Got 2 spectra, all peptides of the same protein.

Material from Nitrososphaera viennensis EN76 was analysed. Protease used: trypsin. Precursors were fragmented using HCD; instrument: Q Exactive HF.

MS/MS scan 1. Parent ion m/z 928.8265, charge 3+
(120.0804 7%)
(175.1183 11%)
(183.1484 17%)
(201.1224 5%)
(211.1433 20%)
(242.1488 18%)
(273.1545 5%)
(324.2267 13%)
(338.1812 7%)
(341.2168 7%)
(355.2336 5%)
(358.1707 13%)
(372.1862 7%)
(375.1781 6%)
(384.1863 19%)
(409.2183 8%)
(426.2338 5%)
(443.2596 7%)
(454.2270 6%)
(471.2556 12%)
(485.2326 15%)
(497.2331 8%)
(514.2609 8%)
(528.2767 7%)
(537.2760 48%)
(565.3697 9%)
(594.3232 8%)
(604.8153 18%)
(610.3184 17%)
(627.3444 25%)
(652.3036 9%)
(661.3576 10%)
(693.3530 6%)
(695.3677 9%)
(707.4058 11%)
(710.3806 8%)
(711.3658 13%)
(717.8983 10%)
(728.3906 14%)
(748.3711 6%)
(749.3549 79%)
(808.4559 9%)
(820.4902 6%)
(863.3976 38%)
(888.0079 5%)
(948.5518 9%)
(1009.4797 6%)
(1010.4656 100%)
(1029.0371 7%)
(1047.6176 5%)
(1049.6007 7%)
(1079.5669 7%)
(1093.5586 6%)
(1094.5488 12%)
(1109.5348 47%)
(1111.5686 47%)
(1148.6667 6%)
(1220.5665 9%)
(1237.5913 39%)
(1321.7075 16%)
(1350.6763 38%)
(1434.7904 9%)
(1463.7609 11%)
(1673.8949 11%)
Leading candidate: ISGNVGVTPTGQPLILQVFNPN(+0.98)GAAYR [99%]
Explained peaks: Imm-F at 120.0804, y1 at 175.1183, internal PL-CO at 183.1484, b2 at 201.1224, internal PL at 211.1433, internal LQ at 242.1488, internal PLI at 324.2267, y2 at 338.1812, internal LQV at 341.2168, internal ILQ at 355.2336, internal SGNV at 358.1707, b4 at 372.1862, y7 2+ at 375.1781, internal PTGQ at 384.1863, y3 at 409.2183, a5 at 443.2596, b5-NH3 at 454.2270, b5 at 471.2556, b6 at 528.2767, y5 at 537.2760, internal PLILQ at 565.3697, internal PTGQPL at 594.3232, b7-NH3 at 610.3184, b7 at 627.3444, y6 at 652.3036, b8-H2O at 710.3806, b8-NH3 at 711.3658, b8 at 728.3906, y7 at 749.3549, y8 at 863.3976, y9 at 1010.4656, y19 2+ at 1029.0371, y20 2+ at 1079.5669, b12-H2O at 1093.5586, b12-NH3 at 1094.5488, y10 at 1109.5348, b12 at 1111.5686, y11-NH3 at 1220.5665, y11 at 1237.5913, b14 at 1321.7075, y12 at 1350.6763, b15 at 1434.7904, y13 at 1463.7609, y15 at 1673.8949

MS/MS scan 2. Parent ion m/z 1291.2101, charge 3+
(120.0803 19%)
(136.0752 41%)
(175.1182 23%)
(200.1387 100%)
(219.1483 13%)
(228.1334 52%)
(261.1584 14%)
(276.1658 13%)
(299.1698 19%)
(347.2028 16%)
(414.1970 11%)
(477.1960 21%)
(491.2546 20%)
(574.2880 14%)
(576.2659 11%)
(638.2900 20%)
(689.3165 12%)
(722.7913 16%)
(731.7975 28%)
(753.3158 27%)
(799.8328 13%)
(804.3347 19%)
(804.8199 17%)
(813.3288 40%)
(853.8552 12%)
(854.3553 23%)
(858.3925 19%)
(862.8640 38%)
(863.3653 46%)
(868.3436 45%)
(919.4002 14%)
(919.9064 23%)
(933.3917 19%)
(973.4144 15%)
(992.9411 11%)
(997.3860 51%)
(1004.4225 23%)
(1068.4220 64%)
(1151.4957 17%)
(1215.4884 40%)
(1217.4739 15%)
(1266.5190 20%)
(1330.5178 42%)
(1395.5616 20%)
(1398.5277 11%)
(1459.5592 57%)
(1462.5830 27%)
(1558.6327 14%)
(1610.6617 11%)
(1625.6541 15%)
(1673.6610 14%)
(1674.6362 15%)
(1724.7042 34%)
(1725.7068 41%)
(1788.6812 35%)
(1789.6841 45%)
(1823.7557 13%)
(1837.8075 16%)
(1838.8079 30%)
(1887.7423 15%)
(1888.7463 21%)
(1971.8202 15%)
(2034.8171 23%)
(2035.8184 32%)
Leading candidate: NIADSKNDN(+0.98)GTDSEYVIFVDDVEDFAEDDM(+15.99)GSATR [95%]
Explained peaks: Imm-F at 120.0803, Imm-Y at 136.0752, y1 at 175.1182, a2 at 200.1387, b2 at 228.1334, internal IF at 261.1584, y2 at 276.1658, b3 at 299.1698, y3 at 347.2028, b4 at 414.1970, internal FVDD at 477.1960, y5 at 491.2546, y6-CH4SO at 574.2880, y6 at 638.2900, y7-CH4SO at 689.3165, b14-H2O 2+ at 722.7913, b14 2+ at 731.7975, y7 at 753.3158, b15-NH3 2+ at 804.8199, b15 2+ at 813.3288, b16-H2O 2+ at 853.8552, b16-NH3 2+ at 854.3553, b8 at 858.3925, b16 2+ at 862.8640, b16 2+ isotope at 863.3653, y8 at 868.3436, b17 2+ at 919.4002, b17 2+ isotope at 919.9064, y9-CH4SO at 933.3917, b9 at 973.4144, b18 2+ at 992.9411, y9 at 997.3860, y10-CH4SO at 1004.4225, y10 at 1068.4220, y11-CH4SO at 1151.4957, y11 at 1215.4884, y12-CH4SO at 1266.5190, y12 at 1330.5178, y13-CH4SO at 1395.5616, y13 at 1459.5592, b14 at 1462.5830, y14 at 1558.6327, b15 at 1625.6541, y15 at 1673.6610, b16 at 1724.7042, b16 isotope at 1725.7068, y16 at 1788.6812, y16 isotope at 1789.6841, y17-CH4SO at 1823.7557, b17 at 1837.8075, b17 isotope at 1838.8079, y17 at 1887.7423, y17 isotope at 1888.7463, y18 at 2034.8171, y18 isotope at 2035.8184

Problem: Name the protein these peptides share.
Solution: PEFG-CTERM sorting domain-containing protein (NVIE_013530, A0A060HPV9).

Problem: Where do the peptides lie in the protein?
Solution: ISGNVGVTPTGQPLILQVFNPNGAAYR (50-76), NIADSKNDNGTDSEYVIFVDDVEDFAEDDMGSATR (182-216).

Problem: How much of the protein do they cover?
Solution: Residues covered: 62; residues in the protein: 271; coverage: 23%.